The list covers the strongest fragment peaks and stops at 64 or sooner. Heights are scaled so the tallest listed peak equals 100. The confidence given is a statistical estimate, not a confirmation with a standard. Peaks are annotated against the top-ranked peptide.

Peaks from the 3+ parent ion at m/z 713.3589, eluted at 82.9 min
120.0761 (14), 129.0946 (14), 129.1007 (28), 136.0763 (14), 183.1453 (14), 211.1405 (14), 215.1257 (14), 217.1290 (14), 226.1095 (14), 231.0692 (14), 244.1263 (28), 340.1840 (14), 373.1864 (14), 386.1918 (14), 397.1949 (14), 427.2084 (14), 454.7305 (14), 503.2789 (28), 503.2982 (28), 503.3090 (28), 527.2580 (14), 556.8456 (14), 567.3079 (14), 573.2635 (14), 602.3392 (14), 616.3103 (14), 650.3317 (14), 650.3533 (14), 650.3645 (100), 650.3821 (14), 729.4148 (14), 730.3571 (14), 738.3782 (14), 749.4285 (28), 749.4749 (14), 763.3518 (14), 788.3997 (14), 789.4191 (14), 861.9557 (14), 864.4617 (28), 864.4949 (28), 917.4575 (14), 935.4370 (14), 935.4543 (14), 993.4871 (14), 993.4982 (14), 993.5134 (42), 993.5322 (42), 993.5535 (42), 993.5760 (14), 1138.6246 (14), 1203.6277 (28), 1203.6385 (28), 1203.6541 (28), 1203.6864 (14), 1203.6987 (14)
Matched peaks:
- y5, 503.2982
- y6, 650.3645
- y7, 749.4285
- y8, 864.4617
- y9, 993.4982
- y11, 1203.6385
- b7, 788.3997
- b8, 935.4370
- y16-NH3 2+, 917.4575
- b7-NH3 2+, 386.1918
- int PFQ, 373.1864
- int PFQM(ox)PI, 730.3571
Sequence: ATDKPFQM(ox)PIEDVFSIAGR (probable)
Elemental formula: C95H148N24O30S
Calculated monoisotopic mass: 2137.0514 Da
Mass error: +1.6 ppm
Backbone bonds with an ion: 7 of 18
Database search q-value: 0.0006
Source protein: Elongation factor Tu (CHLRE_06g259150v5, A0A2K3DML6)
Order not shown by the fragments: A1-Q7, P9-I10, S15-R19

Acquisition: Sample origin: Chlamydomonas reinhardtii. The protease used was trypsin. The mass spectrometer was TripleTOF 5600.